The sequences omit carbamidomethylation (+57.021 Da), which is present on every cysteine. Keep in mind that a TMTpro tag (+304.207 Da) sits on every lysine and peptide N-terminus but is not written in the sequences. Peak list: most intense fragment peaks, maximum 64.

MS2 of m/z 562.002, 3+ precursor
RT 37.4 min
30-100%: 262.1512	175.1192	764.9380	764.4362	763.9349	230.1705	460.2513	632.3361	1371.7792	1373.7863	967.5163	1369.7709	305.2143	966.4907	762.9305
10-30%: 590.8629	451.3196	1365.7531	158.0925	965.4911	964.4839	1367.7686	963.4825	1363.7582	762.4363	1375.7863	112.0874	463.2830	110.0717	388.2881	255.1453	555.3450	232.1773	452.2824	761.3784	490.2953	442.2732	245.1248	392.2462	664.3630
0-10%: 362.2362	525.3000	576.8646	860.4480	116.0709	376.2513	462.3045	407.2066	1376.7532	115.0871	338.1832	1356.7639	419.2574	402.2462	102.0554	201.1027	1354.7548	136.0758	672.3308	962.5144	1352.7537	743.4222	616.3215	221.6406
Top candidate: SKVEGAIESR [99%]
Chemical formula: C60[13C]14H128N16[15N]4O23
Intensity explained: 29%
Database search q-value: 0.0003
Measured neutral mass: 1682.984 Da
Peak annotations: y2 262.1512; y1 175.1192; y6 632.3361; intact tag 305.2143; b6^2 590.8629; y1-NH3 158.0925; imm(R-NH3) 112.0874; b5^2 555.3450; y7 761.3784; y2-NH3 245.1248; b1 392.2462; y8 860.4480; imm(E) 102.0554

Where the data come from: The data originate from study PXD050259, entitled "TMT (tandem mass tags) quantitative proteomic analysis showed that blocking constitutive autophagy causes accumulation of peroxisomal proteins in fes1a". The sample was taken from Arabidopsis thaliana. The sample: material: seedlings; medium: MS solid medium. Protease used: trypsin. Mass spectrometer: Q Exactive HF. Fragmentation method: HCD.